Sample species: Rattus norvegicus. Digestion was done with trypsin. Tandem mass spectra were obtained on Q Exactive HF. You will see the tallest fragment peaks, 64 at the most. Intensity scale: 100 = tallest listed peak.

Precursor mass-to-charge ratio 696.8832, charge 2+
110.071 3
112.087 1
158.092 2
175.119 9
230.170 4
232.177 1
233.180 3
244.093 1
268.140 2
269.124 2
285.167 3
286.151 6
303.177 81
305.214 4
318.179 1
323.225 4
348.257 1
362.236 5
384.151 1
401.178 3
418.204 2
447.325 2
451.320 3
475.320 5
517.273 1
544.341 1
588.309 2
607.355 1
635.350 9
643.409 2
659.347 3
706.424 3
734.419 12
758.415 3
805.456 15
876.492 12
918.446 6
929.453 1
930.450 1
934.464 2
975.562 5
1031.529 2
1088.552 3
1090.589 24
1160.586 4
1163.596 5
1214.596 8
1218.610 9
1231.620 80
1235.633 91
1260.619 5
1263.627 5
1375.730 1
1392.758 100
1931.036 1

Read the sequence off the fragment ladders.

The precursor at m/z 696.8832, charge 2+, has a neutral mass of 1391.752 Da.

From a start of water plus a proton (19.018), the y ions read from the C-terminal end:
y1 175.119: +156.101 = R
y2 303.177: +128.058 = Q
y3 418.204: +115.027 = D
y4 517.273: +99.069 = V
y5 588.309: +71.036 = A
y6 659.347: +71.038 = A
y7 758.415: +99.068 = V
y8 918.446: +160.031 = C(+57.02)
y9 1031.529: +113.083 = L/I
From the final y ion to the whole peptide (MH+): 361.23 = G with the terminal +304.21

We read the b series from the N-terminus, starting from a proton (1.007):
b1 362.236: +361.229 = G with the terminal +304.21
b2 475.320: +113.084 = L/I
b3 635.350: +160.030 = C(+57.02)
b4 734.419: +99.069 = V
b5 805.456: +71.037 = A
b6 876.492: +71.036 = A
b7 975.562: +99.070 = V
b8 1090.589: +115.027 = D
Final b -> MH+ less water: 284.16 = tentatively Q + R, order unknown

The spectrum matches [TMTpro]-GIC[Carbamidomethyl]VAAVDQR, whose calculated mass is 1391.752 Da. Caveat: nothing in these steps tells L from I.

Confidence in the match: secure, 99%
Ions assigned: [(112.09, "immonium R-NH3"), (158.09, "y1-NH3"), (175.12, "y1"), (285.17, "y2-H2O"), (286.15, "y2-NH3"), (303.18, "y2"), (305.21, "tag ion"), (362.24, "b1"), (401.18, "y3-NH3"), (418.20, "y3"), (447.33, "a2"), (475.32, "b2"), (517.27, "y4"), (588.31, "y5"), (607.36, "a3"), (635.35, "b3"), (659.35, "y6"), (706.42, "a4"), (734.42, "b4"), (758.42, "y7"), (805.46, "b5"), (876.49, "b6"), (918.45, "y8"), (975.56, "b7"), (1031.53, "y9"), (1090.59, "b8"), (1392.76, "parent")]